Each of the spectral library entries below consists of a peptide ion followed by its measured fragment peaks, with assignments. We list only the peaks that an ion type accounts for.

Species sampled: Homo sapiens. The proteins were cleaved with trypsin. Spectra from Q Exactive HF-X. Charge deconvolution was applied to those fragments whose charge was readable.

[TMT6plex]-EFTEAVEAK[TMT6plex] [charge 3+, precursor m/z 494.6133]
102.055 18 Imm-E
120.081 9 Imm-F
230.170 67 cleaved tag
331.218 5 a1
359.213 19 b1
376.276 100 y1
447.313 65 y2
506.281 15 b2
558.344 9 y3-H2O
576.355 58 y3
579.335 5 a3
589.318 18 b3-H2O
607.329 21 b3
675.424 6 y4
708.377 14 a4
718.360 7 b4-H2O
736.372 88 b4
779.414 9 a5
807.409 50 b5
Probability correct: 99%

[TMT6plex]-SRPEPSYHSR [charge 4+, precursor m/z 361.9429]
102.055 4 Imm-E
110.072 100 Imm-H
112.087 5 Imm-R-NH3
136.076 84 Imm-Y
158.093 12 y1-NH3
175.119 28 y1
191.104 6 y3-H2O²⁺
199.108 5 PE-CO internal
200.109 23 y3²⁺
225.099 5 HS internal
227.103 3 PE internal
230.171 21 cleaved tag
237.156 9 b2²⁺
244.141 4 y2-H2O
245.125 8 y2-NH3
262.152 73 y2
277.169 3 b3-NH3²⁺
373.684 3 y6²⁺
381.200 7 y3-H2O
382.184 4 y3-NH3
399.211 37 y3
456.278 12 b2-NH3
562.275 6 y4
570.357 4 b3
649.306 9 y5
671.406 24 a4
682.374 11 b4-NH3
699.401 66 b4
796.453 13 b5
855.491 70 a6
865.476 19 b6-H2O
883.486 47 b6
1018.555 57 a7
1028.539 3 b7-H2O
1046.549 5 b7
1444.749 10 prec
Probability correct: 99%

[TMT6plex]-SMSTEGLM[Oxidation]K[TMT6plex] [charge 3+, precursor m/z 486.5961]
102.055 18 Imm-E
230.170 100 cleaved tag
317.202 13 b1
376.276 63 y1
420.249 4 a2
448.243 21 b2
459.313 76 y2-CH4SO
506.287 4 y2-NH3
507.281 4 a3
517.265 10 b3-H2O
523.311 38 y2
535.275 23 b3
572.399 5 y3-CH4SO
608.328 9 a4
618.311 18 b4-H2O
629.419 11 y4-CH4SO
636.323 21 b4
737.370 4 a5
765.366 18 b5
822.387 37 b6
Probability correct: 99%

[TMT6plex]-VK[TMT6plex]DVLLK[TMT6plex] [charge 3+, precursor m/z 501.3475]
230.170 100 cleaved tag
301.243 5 a1
329.238 11 b1
376.275 43 y1
489.360 21 y2
602.443 14 y3
701.512 18 y4
801.523 91 b3
816.540 4 y5
900.591 24 b4
985.680 9 a5
1013.675 23 b5
1126.758 7 b6
1173.797 14 y6
Probability correct: 99%

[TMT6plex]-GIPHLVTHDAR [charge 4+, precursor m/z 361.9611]
110.071 100 Imm-H
112.087 4 Imm-R-NH3
158.092 16 y1-NH3
159.076 8 DA-CO internal
175.119 61 y1
185.165 12 LV-CO internal
187.071 9 DA internal
207.124 3 PH-CO internal
211.119 3 TH-CO internal
213.160 3 LV internal
223.155 11 HL-CO internal
229.130 4 y2-NH3
230.170 14 cleaved tag
235.119 9 PH internal
239.114 5 TH internal
246.156 57 y2
249.625 14 y4²⁺
251.150 9 HL internal
253.093 4 HD internal
259.197 6 a1
287.191 36 b1
354.141 3 THD internal
372.280 33 a2
400.276 82 b2
497.328 8 b3
498.242 8 y4
581.279 3 y5-H2O
599.289 28 y5
606.392 19 a4
634.387 45 b4
698.358 14 y6
747.471 8 b5
811.442 8 y7
929.577 2 b7-H2O
948.501 5 y8
Probability correct: 99%